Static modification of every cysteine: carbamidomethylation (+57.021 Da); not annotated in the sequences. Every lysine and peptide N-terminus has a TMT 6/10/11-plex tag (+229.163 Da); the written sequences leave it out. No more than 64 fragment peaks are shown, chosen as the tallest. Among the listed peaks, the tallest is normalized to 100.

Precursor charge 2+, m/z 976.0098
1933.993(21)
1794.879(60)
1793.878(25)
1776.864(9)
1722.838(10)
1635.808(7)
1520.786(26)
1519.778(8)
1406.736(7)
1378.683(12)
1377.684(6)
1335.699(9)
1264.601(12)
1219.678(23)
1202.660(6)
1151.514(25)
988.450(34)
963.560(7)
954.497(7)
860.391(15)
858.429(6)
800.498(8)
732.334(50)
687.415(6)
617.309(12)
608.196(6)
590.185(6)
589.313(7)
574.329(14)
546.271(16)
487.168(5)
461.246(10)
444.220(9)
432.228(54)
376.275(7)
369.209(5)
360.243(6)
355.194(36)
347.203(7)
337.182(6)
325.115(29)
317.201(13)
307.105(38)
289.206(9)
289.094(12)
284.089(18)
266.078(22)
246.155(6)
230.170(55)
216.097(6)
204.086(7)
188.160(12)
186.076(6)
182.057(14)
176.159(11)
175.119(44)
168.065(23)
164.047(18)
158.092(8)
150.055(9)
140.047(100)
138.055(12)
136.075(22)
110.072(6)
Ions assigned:
m/z 136.075: immonium Y
m/z 158.092: y1-NH3
m/z 175.119: y1
m/z 230.170: whole tag
m/z 246.155: y2
m/z 289.206: a1
m/z 317.201: b1
m/z 347.203: y3
m/z 432.228: b2
m/z 444.220: y4-NH3
m/z 461.246: y4
m/z 546.271: b3
m/z 574.329: y5
m/z 589.313: a4
m/z 617.309: b4
m/z 687.415: y6
m/z 732.334: b5
m/z 800.498: y7
m/z 860.391: b6
m/z 963.560: y8
m/z 988.450: b7
m/z 1151.514: b8
m/z 1202.660: y10-NH3
m/z 1219.678: y10
m/z 1264.601: b9
m/z 1377.684: b10
m/z 1519.778: y13
Proposed peptide: SDNADQQYLILNTAR
Estimated confidence: very strong, 99%
Molecular formula: C80[13C]4H136N23[15N]O29
Calculated monoisotopic mass: 1950.0010 Da
Precursor mass error: +2.1 ppm
Share of listed intensity explained: 44%
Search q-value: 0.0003
Protein: Vacuolar protein sorting-associated protein 35 (NEMVEDRAFT_v1g161846, A7RRD4)
Stretches of unproven order: none

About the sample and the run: Taxonomy: Nematostella vectensis. Experimental condition: material: decellularized mesoglea (extracellular matrix). The proteins were cleaved with trypsin. Instrument: Q Exactive.